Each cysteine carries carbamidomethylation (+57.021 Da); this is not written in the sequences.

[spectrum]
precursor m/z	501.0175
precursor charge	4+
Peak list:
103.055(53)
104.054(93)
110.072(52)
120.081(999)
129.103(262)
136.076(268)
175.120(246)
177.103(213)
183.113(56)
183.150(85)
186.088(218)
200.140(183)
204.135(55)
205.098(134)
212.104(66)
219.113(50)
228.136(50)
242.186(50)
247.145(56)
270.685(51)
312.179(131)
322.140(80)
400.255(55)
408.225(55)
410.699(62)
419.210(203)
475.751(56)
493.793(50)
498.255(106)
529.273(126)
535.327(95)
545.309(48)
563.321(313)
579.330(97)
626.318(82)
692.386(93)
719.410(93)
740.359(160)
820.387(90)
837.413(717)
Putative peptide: KLTGYVGFANLPNQWHR (confidence 0.99)
PTMs: none; Theoretical neutral mass: 2000.0381 Da; Precursor error: +1.4 ppm; Intensity explained: 81%; Bonds covered: 11 of 16; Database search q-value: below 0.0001; Protein match: Cell division control protein 3 (NCU08297, V5IMG4); Observed mass: 2000.041 Da
Peak assignments: 110.072 imm(H), 120.081 imm(F), 136.076 imm(Y), 175.120 y1, 177.103 int. GF-CO, 186.088 int. AN, 200.140 int. NL-CO, 205.098 int. GF, 212.104 int. PN, 219.113 int. FA, 228.136 int. NL, 242.186 b2, 312.179 y2, 322.140 int. TGY, 400.255 b4, 410.699 y6-NH3(2+), 419.210 y6(2+), 475.751 y7(2+), 498.255 y3, 535.327 a5, 545.309 b5-H2O, 563.321 b5, 626.318 y4, 719.410 b7, 740.359 y5, 820.387 y6-NH3, 837.413 y6

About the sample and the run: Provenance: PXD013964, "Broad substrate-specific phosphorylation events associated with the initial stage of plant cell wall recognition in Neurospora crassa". This sample is of Neurospora crassa origin. Sample details: strain: FGSC 2489; genotype: wild type; medium: Vogel's salts, pre-grown on 2% sucrose; treatment: D-xylose; dose: 2 mM; time: 2 minute. Proteins were cut into peptides with trypsin. Instrument for these spectra: Q Exactive.